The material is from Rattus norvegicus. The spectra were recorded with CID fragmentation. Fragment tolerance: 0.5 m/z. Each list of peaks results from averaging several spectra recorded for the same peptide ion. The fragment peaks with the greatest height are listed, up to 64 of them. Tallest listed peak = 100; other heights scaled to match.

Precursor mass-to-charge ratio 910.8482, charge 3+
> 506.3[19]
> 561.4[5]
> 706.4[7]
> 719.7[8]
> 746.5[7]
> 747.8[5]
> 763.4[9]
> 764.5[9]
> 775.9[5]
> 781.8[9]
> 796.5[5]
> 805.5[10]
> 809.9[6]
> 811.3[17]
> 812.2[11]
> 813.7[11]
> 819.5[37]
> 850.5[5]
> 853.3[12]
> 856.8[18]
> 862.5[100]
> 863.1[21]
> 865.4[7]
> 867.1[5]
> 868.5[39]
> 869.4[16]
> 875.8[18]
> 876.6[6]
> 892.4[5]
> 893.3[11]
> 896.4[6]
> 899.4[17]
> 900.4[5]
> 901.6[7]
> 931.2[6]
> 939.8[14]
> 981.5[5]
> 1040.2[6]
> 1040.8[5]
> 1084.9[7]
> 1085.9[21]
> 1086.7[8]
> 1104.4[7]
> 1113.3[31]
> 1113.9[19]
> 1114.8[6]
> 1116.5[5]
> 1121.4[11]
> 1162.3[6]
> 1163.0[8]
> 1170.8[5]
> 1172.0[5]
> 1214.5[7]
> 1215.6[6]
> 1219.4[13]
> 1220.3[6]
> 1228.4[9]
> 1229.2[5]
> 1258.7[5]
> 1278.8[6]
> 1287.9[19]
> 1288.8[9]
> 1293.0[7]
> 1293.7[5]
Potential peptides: {"RHPDYSVSLLLRLAKKYEATLEK": "firm"}
Mods: none
Chemical formula: C124H204N34O35
Intensity explained: 48%
Cleavages seen: 11 of 22
Protein: Albumin (Alb, P02770)
Peak identities:
> 506.3[19] <b4+>
> 561.4[5] <y5+>
> 706.4[7] <unknown>
> 719.7[8] <b12++>
> 746.5[7] <unknown>
> 747.8[5] <unknown>
> 763.4[9] <unknown>
> 764.5[9] <unknown>
> 775.9[5] <unknown>
> 781.8[9] <y13++ or b20+++>
> 796.5[5] <unknown>
> 805.5[10] <unknown>
> 809.9[6] <unknown>
> 811.3[17] <b14++>
> 812.2[11] <unknown>
> 813.7[11] <unknown>
> 819.5[37] <b21+++>
> 850.5[5] <unknown>
> 853.3[12] <y7+>
> 856.8[18] <unknown>
> 862.5[100] <b22+++>
> 863.1[21] <unknown>
> 865.4[7] <unknown>
> 867.1[5] <unknown>
> 868.5[39] <unknown>
> 869.4[16] <unknown>
> 875.8[18] <b15++>
> 876.6[6] <unknown>
> 892.4[5] <unknown>
> 893.3[11] <unknown>
> 896.4[6] <unknown>
> 899.4[17] <unknown>
> 900.4[5] <unknown>
> 901.6[7] <unknown>
> 931.2[6] <unknown>
> 939.8[14] <b16++>
> 981.5[5] <y8+>
> 1040.2[6] <unknown>
> 1040.8[5] <unknown>
> 1084.9[7] <unknown>
> 1085.9[21] <b18++>
> 1086.7[8] <unknown>
> 1104.4[7] <unknown>
> 1113.3[31] <y19++>
> 1113.9[19] <unknown>
> 1114.8[6] <unknown>
> 1116.5[5] <unknown>
> 1121.4[11] <b19++>
> 1162.3[6] <unknown>
> 1163.0[8] <unknown>
> 1170.8[5] <y20++>
> 1172.0[5] <unknown>
> 1214.5[7] <unknown>
> 1215.6[6] <unknown>
> 1219.4[13] <y21++ or b21-H2O++>
> 1220.3[6] <unknown>
> 1228.4[9] <b21++>
> 1229.2[5] <unknown>
> 1258.7[5] <unknown>
> 1278.8[6] <unknown>
> 1287.9[19] <y22++>
> 1288.8[9] <unknown>
> 1293.0[7] <unknown>
> 1293.7[5] <y11+>